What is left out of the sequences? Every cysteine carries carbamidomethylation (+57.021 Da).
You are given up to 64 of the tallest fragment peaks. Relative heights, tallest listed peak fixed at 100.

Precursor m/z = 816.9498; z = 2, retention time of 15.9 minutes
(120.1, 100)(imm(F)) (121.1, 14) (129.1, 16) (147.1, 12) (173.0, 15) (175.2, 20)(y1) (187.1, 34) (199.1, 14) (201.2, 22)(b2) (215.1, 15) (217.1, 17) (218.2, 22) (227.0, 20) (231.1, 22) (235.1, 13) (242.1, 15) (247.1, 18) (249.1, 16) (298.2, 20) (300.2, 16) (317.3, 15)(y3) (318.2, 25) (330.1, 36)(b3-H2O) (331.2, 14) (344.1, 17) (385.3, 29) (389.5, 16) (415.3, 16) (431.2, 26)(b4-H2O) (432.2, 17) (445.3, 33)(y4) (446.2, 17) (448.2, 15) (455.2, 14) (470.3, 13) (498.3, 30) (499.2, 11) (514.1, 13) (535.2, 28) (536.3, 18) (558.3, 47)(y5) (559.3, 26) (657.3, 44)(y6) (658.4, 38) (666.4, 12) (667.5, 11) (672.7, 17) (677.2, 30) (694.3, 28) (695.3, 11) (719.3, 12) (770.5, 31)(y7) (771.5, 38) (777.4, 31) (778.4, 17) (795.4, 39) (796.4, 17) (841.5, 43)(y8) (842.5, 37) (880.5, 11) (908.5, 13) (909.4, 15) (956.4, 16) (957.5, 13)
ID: LSFTLDDALVLQAAR
Confidence in the match: high
Lower-ranked matches: -
Mods: none
Molecular formula: C73H121N19O23
Theoretical neutral mass: 1631.8883 Da
Mass error: -2.0 ppm
Matched intensity: 29%
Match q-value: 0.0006
Precursor neutral mass: 1631.885 Da

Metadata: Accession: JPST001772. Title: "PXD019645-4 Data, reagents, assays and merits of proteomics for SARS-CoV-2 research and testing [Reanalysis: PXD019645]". Spectral libraries for DIA and PRM assays of viral proteins were also generated. Proteolytic enzyme: trypsin. Mass spectrometer: Orbitrap Fusion Lumos. Expect fragment mass errors of up to 0.5 m/z.